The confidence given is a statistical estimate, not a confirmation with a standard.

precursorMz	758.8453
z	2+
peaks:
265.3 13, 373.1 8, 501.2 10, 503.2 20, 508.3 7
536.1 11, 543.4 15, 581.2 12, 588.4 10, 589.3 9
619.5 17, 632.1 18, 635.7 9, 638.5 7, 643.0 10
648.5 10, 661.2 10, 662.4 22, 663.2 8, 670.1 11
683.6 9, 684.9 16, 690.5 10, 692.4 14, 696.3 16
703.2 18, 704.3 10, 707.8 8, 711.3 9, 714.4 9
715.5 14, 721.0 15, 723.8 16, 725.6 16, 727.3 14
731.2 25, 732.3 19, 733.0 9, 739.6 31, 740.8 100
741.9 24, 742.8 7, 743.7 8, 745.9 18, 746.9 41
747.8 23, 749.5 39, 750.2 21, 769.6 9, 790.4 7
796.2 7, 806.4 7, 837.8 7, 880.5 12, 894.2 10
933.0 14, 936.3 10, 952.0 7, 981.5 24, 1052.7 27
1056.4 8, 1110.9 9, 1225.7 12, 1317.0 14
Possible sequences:
1. YEGDATLADLM(+15.99)SSK, highly likely
Formula: C63H101N15O26S
Calculated monoisotopic mass: 1515.6763 Da
Precursor mass error: -0.2 ppm
Share of listed intensity explained: 17%
Bond coverage: 5 of 13
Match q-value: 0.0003
Species: Ceratopteris richardii
Neutral mass: 1515.676 Da
Order not fixed by the main ion series: Y1-D4, L7-A8, L10-K14
Assigned peaks:
581.2	y5
696.3	y6 +D
880.5	y8 +LA
981.5	y9 +T
1052.7	y10 +A
536.1	b5
936.3	b9
265.3	a2
508.3	a5
749.5	precursor-H2O++

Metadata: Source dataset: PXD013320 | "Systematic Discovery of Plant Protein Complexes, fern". The sample was sourced from Ceratopteris richardii. Conditions of this sample: run type: fraction series; material: frond extract; extract: native extract, size exclusion chromatography. The protease here was trypsin. Acquisition instrument: Orbitrap Fusion. Fragments were measured at unit resolution, so match them within 0.5 m/z.